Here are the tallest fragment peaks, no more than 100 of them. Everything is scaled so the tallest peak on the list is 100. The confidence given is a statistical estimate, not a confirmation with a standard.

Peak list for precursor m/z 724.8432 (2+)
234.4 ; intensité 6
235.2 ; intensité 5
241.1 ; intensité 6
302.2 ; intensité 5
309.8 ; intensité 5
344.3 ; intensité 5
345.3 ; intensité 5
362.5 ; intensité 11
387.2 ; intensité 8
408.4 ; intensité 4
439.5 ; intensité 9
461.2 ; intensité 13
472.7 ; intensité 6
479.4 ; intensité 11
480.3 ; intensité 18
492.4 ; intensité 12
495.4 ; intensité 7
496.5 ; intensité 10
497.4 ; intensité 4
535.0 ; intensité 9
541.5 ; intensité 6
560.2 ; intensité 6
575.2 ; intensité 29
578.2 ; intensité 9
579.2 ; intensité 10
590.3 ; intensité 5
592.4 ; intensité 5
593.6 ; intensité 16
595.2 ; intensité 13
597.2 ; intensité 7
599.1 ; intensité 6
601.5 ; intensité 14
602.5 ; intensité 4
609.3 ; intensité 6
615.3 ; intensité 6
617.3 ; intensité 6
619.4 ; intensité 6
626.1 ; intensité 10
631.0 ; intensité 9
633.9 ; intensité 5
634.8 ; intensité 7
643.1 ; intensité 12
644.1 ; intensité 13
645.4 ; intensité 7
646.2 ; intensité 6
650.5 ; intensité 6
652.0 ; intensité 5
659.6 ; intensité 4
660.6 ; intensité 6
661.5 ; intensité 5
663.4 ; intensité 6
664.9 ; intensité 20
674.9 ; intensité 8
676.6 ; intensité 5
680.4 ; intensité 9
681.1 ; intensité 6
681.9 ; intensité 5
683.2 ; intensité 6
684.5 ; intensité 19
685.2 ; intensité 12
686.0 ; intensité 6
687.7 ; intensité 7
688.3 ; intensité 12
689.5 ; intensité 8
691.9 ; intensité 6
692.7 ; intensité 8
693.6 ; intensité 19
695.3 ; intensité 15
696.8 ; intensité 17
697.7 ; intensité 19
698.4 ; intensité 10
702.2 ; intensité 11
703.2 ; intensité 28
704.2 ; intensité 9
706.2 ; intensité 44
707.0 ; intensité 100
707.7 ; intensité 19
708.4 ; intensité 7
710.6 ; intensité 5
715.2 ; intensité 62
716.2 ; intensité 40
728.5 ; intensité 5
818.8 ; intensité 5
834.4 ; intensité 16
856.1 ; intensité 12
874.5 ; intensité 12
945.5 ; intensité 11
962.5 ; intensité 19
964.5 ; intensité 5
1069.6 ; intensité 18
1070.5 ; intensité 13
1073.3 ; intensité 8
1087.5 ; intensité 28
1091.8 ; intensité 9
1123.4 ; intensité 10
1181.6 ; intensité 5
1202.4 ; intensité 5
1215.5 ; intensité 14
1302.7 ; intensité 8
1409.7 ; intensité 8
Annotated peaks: 461.2 = y4, 575.2 = y5 +N, 834.4 = y7 +MQ, 962.5 = y8 +Q, 615.3 = b5, 1087.5 = b9, 1215.5 = b10 +Q, 344.3 = y3-H2O, 345.3 = y3-NH3, 597.2 = b5-H2O, 1069.6 = b9-H2O, 1302.7 = b11 or y11-NH3, 1070.5 = b9-H2O isotope
ID: EVEEQMQNVQSK
Estimated probability: 99%
Precursor mass error: +7.3 ppm | Bond coverage: 6 of 11 | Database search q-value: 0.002 | Observed mass: 1447.672 Da

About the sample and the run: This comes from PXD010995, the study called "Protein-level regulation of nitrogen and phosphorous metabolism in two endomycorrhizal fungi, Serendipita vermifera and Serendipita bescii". The biological material was derived from Serendipita vermifera MAFF 305830. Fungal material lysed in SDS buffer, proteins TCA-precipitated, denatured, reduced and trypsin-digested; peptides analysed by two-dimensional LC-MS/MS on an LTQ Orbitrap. Recorded for this sample: method: 2D LC-MS/MS, LTQ Orbitrap. Enzymatic digestion was performed using trypsin. The fragment scans are low resolution (about ±0.5 m/z).